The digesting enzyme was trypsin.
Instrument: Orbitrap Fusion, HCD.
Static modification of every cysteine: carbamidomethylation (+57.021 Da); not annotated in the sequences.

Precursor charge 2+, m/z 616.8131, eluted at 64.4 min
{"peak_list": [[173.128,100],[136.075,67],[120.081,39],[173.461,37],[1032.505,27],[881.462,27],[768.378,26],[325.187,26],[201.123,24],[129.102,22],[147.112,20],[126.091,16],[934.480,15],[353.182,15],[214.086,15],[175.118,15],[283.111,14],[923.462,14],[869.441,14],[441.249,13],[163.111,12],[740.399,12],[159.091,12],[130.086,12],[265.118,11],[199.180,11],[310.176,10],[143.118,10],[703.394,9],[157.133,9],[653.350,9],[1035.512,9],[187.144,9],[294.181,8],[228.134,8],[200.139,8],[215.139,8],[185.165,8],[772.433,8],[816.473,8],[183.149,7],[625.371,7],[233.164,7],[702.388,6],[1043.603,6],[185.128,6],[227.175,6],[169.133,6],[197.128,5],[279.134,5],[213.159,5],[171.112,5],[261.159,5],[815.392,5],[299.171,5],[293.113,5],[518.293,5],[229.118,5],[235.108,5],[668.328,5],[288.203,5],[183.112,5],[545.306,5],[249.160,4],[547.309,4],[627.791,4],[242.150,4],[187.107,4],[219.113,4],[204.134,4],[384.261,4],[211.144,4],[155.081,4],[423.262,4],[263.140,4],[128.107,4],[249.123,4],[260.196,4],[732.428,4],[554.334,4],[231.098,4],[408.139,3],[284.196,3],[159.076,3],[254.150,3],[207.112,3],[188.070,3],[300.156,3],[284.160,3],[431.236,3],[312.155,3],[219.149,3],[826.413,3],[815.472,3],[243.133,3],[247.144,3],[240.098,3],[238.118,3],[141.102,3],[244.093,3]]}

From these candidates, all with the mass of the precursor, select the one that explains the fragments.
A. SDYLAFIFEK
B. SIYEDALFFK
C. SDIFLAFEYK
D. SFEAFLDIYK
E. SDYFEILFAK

B. Matches (b and y ions) = 1 for A, 9 for B, 3 for C, 5 for D and 1 for E.

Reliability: 0.99
Fragment ions: a2 at 173.128, immonium Y at 136.075, immonium F at 120.081, y8 at 1032.505, b2 at 201.123, y1-H2O at 129.102, y1 at 147.112, y7 at 869.441, y3 at 441.249, y6 at 740.399, y1-NH3 at 130.086, y2 at 294.181, y5 at 625.371, b2-H2O at 183.112, y4 at 554.334, YED internal at 408.139, DAL internal at 300.156